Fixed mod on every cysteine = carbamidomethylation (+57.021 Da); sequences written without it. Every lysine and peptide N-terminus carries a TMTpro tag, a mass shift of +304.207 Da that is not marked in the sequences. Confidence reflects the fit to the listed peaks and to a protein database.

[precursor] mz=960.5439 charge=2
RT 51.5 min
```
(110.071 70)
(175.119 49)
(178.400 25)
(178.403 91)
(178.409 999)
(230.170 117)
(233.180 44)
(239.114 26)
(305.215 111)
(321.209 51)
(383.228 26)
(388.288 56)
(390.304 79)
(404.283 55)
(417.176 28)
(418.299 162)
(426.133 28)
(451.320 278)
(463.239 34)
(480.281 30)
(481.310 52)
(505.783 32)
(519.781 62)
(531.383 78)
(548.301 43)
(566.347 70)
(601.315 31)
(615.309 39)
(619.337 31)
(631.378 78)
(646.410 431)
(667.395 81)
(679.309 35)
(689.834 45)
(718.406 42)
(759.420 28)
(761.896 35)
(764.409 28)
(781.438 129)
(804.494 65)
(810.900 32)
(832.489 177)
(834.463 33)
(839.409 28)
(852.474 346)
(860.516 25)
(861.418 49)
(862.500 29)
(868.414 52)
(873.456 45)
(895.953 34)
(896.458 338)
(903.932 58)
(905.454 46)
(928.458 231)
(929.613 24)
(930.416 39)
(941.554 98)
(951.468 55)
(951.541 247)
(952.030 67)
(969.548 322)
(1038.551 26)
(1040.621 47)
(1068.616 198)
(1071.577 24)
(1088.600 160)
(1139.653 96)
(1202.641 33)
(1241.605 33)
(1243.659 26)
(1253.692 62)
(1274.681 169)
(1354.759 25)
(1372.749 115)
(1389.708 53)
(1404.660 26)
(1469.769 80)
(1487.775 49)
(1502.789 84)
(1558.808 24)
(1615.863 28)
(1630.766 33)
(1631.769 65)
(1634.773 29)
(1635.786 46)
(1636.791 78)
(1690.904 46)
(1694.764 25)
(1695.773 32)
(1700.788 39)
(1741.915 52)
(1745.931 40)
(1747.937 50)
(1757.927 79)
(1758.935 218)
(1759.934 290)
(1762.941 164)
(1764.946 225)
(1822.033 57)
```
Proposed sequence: ILDWHVANTDK
Confidence in the match: 0.99
Formula: C75[13C]14H140N18[15N]4O24; Monoisotopic mass: 1919.0762 Da; Precursor error: -1.5 ppm; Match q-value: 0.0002; Protein: Transaldolase (TALDO1, P37837); Measured neutral mass: 1919.073 Da
Interpreted peaks: b3 646.410 | y5 852.474 | b5 969.548 | y1 451.320 | y6 951.541 | b6 1068.616 | b4 832.489 | y8 1274.681 | b1 418.299 | y7 1088.600 | y4 781.438 | tag ion 305.215 | a5 941.554 | b7 1139.653 | y10 1502.789 | y3 667.395 | b10 1469.769 | a1 390.304 | b2 531.383 | Imm-H 110.071 | y2 566.347 | precursor-NH3²⁺ 952.030 | a4 804.494 | b8 1253.692 | y9 1389.708 | a6 1040.621 | y5-H2O 834.463 | y4-NH3 764.409 | y7-NH3 1071.577

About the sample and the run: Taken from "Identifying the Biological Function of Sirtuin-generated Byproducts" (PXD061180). Species sampled: Homo sapiens. Digestion of the proteins employed trypsin. MS2 spectra: HCD, acquired on Orbitrap Fusion Lumos.